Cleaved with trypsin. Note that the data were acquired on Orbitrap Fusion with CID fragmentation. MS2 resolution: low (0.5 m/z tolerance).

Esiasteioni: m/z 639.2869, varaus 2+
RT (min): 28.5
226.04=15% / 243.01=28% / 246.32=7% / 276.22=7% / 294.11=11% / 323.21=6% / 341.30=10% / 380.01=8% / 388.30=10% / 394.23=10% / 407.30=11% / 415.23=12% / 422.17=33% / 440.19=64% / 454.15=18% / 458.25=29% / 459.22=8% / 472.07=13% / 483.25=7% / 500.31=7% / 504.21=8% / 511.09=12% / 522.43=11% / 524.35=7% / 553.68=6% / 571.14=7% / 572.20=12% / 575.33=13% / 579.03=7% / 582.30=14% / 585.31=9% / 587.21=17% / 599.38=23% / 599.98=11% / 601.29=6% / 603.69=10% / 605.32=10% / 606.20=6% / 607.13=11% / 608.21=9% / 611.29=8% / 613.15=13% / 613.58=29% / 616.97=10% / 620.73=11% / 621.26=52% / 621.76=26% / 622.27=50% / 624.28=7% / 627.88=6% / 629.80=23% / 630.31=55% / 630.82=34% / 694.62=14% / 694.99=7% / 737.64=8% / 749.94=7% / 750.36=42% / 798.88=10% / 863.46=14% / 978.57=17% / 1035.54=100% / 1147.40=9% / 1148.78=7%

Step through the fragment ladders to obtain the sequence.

Precursor: m/z 639.2869; charge: 2+; neutral mass: 1276.559 Da.

y series | from C-terminus | start H2O + H+ (19.018):
y2 294.11: +275.09 = a gap that could be C(+57.02) + D, or F + K/Q, or K/Q + M(+15.99)
y3 407.30: +113.19 = L/I
y4 522.43: +115.13 = D
y6 750.36: +227.93 = a gap that could be D + L/I, or E + V, or M + P, or N + N
y7 863.46: +113.10 = L/I
y8 978.57: +115.11 = D
y9 1035.54: +56.97 = G
Going from the last y ion to the whole peptide (MH+): 242.03 = a gap that could be E + L/I, or K/Q + N

b series, read from the N-terminus, beginning at a proton (1.007):
b2 243.01: +242.00 = a gap that could be E + L/I, or K/Q + N
b4 415.23: +172.22 = a gap that could be A + T, or D + G

Combined: <242.00>GDL<227.93>DL<275.09>. These steps give only the mass of each gap. L = Leu or Ile.

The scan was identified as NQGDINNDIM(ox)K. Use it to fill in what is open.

The gap of 242.00 is NQ, calculated 242.102.
The gap of 227.93 is NN, calculated 228.086.
The gap of 275.09 is M(ox)K, calculated 275.130.
Whole peptide: calculated 1276.572 Da, measured 1276.559.

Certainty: near certain
Peaks accounted for: 226.04 (b(2)-NH3), 243.01 (b(2)), 276.22 (y(2)-H2O), 294.11 (y(2)), 407.30 (y(3)), 415.23 (b(4)), 500.31 (a(5)), 522.43 (y(4)), 582.30 (y(10)++), 624.28 (b(6)-H2O), 630.31 (precursor-H2O++), 750.36 (y(6)), 863.46 (y(7)), 978.57 (y(8)), 1035.54 (y(9))